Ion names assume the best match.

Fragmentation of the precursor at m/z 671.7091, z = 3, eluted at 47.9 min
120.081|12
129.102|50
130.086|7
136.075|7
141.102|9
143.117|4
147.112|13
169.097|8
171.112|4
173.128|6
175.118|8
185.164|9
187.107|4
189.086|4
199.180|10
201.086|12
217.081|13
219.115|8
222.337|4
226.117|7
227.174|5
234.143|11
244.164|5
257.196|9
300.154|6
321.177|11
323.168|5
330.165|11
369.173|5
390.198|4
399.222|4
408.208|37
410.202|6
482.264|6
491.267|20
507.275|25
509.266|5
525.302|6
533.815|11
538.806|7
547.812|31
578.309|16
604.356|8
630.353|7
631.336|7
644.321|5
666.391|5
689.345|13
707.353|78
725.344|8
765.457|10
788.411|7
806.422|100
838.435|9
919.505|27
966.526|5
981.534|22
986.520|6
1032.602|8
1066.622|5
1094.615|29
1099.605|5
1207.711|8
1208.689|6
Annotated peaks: 806.422 is y8, 707.353 is y7, 129.102 is b2(2+), 408.208 is y4, 547.812 is b11(2+), 1094.615 is b11, 919.505 is y9, 507.275 is y5, 981.534 is b10, 491.267 is b10(2+), 578.309 is y6, 217.081 is int SE, 689.345 is y7-H2O, 147.112 is y1, 201.086 is int Q[Deamidated]A, 330.165 is int SEL, 321.177 is y3, 234.143 is y2, 199.180 is int LI-CO, 765.457 is b8, 141.102 is int PA-CO, 257.196 is b2, 1207.711 is b12, 604.356 is b12(2+), 169.097 is int PA, 130.086 is y1-NH3, 226.117 is int PAG, 538.806 is b11-H2O(2+), 788.411 is y8-H2O, 300.154 is int VQ[Deamidated]A, 410.202 is int PAGPS, 482.264 is b10-H2O(2+), 323.168 is int PAGP, 1066.622 is a11, 227.174 is int LI, 666.391 is b7, 171.112 is int AV, 399.222 is int VQ[Deamidated]AV, 187.107 is int SV, 390.198 is y4-H2O, 143.117 is int AV-CO, 189.086 is int SE-CO
Rank 1: KKPAGPSVSELIVQ[Deamidated]AVSSSK
Reliability: 99%
PTMs: deamidation on Q14; Monoisotopic mass: 2012.1154 Da; Order taken from the database: P3-S7, S9-E10

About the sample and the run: Organism(s): Mus musculus. enzyme=trypsin. Instrument: Q Exactive HF (fragmentation by HCD).